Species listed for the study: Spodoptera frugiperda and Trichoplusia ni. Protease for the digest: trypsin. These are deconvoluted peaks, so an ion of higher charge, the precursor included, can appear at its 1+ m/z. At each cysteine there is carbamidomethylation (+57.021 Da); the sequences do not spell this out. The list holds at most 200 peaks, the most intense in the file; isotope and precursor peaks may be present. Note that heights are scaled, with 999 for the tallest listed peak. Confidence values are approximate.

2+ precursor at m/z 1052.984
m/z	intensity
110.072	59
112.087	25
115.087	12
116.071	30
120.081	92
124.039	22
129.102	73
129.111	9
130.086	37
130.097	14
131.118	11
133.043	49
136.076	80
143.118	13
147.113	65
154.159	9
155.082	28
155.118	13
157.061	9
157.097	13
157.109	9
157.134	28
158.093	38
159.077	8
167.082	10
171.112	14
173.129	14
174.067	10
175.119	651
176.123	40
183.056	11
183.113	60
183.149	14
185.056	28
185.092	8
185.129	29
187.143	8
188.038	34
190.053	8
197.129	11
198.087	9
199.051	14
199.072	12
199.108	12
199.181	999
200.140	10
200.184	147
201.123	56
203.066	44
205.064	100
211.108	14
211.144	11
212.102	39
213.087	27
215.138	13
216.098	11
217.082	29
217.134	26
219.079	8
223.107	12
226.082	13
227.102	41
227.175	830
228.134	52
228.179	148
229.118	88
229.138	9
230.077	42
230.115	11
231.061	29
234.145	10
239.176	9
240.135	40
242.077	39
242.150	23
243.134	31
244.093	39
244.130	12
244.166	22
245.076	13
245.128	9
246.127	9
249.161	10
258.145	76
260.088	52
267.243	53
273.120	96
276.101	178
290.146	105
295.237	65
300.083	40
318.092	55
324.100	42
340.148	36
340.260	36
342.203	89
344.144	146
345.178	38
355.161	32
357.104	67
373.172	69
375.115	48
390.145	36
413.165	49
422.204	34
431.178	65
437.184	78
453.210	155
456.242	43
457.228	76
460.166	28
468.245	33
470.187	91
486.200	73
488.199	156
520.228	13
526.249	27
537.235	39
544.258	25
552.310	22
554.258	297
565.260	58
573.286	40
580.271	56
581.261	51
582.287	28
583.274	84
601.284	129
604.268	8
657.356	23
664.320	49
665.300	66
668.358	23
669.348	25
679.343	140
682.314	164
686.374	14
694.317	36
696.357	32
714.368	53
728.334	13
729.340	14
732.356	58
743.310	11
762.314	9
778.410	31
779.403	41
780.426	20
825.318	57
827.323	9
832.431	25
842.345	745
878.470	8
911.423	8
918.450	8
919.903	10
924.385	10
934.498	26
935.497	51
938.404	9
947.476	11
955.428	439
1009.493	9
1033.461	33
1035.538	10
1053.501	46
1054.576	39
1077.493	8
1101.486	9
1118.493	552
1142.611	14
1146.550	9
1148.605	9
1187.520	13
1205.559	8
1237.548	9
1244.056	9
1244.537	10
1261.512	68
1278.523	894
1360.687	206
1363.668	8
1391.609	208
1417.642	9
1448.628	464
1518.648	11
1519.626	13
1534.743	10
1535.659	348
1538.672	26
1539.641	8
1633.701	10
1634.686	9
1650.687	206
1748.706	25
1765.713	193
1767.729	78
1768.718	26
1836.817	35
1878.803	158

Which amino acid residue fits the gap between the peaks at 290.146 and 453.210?
The match is tyrosine (Y): gap 163.064, residue mass 163.063.

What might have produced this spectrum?
ILLDDSGLCYICQTYDR
Assignment confidence: 99%

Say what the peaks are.
175.119 [y1]; 290.146 [y2]; 453.210 [y3]; 554.258 [y4]; 682.314 [y5]; 842.345 [y6]; 955.428 [y7]; 1118.493 [y8]; 1278.523 [y9]; 1391.609 [y10]; 1448.628 [y11]; 1535.659 [y12]; 1650.687 [y13]; 1765.713 [y14]; 1878.803 [y15]; 227.175 [b2]; 340.260 [b3]; 714.368 [b7]; 157.109 [y1-H2O]; 158.093 [y1-NH3]; 273.120 [y2-NH3]; 537.235 [y4-NH3]; 825.318 [y6-NH3]; 938.404 [y7-NH3]; 1518.648 [y12-NH3]; 696.357 [b7-H2O]; 199.181 [a2]; 686.374 [a7]; 143.118 [internal GL-CO]; 171.112 [internal GL]; 185.056 [internal DS-H2O]; 201.123 [internal LD-CO]; 203.066 [internal DS]; 212.102 [internal QT-H2O]; 229.118 [internal LD]; 230.115 [internal QT]; 231.061 [internal DD]; 240.135 [internal SGL-H2O]; 242.077 [internal DSG-H2O]; 258.145 [internal SGL]; 260.088 [internal DSG]; 300.083 [internal DDS-H2O]; 318.092 [internal DDS]; 324.100 [internal CY]; 342.203 [internal LLD]; 344.144 [internal LDD]; 373.172 [internal DSGL]; 375.115 [internal DDSG]; 390.145 [internal CQT]; 431.178 [internal LDDS]; 437.184 [internal LCY]; 457.228 [internal LLDD]; 112.087 [immonium R-NH3]; 129.111 [immonium R]; 133.043 [immonium C(cam)]; 136.076 [immonium Y]; 176.123 [y1 iso1]; 200.184 [a2 iso1]; 228.179 [b2 iso1]